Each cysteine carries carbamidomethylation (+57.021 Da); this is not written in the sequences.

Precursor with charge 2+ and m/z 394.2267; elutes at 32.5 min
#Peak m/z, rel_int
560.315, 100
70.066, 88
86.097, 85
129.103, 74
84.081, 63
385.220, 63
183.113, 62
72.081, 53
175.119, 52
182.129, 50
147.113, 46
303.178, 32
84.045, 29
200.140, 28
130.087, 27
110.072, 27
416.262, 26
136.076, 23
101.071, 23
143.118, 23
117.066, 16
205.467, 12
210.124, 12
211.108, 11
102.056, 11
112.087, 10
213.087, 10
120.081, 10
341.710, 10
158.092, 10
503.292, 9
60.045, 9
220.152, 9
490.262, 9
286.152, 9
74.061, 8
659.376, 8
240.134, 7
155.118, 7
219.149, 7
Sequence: QVGSIQR (0.99)
Formula: C32H58N12O11 | Theoretical neutral mass: 786.4348 Da | Mass error: +5.1 ppm | Bonds covered: 5 of 6 | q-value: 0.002 | From protein: NHS-like protein 1 (NHSL1, Q5SYE7) | Organism: Homo sapiens | Measured neutral mass: 786.439 Da | Order not shown by the fragments: Q1-V2
Assigned peaks:
immonium S	60.05
immonium V	72.08
immonium Q-17	84.05
immonium L/I	86.10
a1	101.07
immonium R-17	112.09
y1-17	158.09
y1	175.12
a2	200.14
b2-18	210.12
b2-17	211.11
y2-17	286.15
y2	303.18
precursor-18^2	385.22
y3	416.26
y4	503.29
y5	560.32

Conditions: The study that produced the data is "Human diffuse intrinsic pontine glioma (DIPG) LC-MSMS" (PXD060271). The material is from Homo sapiens. Enzyme: trypsin. Acquisition: HCD on Q Exactive HF.